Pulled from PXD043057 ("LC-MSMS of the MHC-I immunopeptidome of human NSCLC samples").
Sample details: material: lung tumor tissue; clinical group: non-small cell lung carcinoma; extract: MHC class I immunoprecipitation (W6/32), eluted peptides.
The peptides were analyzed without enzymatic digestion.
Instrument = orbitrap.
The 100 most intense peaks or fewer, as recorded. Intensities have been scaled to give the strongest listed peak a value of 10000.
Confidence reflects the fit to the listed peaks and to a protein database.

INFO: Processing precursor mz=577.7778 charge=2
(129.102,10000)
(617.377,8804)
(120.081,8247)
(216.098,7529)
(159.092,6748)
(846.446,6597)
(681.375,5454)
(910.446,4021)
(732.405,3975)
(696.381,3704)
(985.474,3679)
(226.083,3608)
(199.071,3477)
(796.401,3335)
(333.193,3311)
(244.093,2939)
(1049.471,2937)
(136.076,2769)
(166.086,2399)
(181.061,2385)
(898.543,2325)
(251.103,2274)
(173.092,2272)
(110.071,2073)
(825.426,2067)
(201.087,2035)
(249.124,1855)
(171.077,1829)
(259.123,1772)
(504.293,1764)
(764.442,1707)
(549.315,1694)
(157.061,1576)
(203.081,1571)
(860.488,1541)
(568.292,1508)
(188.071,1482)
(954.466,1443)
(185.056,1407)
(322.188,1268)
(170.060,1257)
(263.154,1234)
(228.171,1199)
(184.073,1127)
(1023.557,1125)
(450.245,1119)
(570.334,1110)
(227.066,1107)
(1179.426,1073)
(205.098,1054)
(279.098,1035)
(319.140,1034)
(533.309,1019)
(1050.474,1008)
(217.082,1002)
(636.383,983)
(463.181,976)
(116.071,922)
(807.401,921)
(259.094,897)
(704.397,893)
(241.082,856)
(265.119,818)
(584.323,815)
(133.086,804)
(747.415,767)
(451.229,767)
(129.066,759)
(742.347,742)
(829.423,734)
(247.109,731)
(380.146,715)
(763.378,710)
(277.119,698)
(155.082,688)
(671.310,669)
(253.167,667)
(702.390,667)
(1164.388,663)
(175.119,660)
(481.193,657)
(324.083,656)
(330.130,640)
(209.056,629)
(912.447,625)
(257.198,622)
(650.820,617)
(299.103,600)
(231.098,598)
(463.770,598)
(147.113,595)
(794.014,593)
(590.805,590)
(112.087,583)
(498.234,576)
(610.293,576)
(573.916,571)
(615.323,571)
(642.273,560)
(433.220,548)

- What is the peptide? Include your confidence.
  AEEEFVQRF
Chance of being right: 99%

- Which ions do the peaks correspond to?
  imm. F = 120.081, y5 = 696.381, y1 = 166.086, a2 = 173.092, y6 = 825.426, b2 = 201.087, y4 = 549.315, y7 = 954.466, y2 = 322.188, y3 = 450.245, b3 = 330.130, imm. R-NH3 = 112.087, y3-NH3 = 433.220
Probably co-isolated: NENDIRVM[Oxidation]F, 2+, precursor 577.27. Ions: b2 = 244.093, y4 = 568.292, y5 = 681.375, b6 = 742.347, y6 = 796.401, y7 = 910.446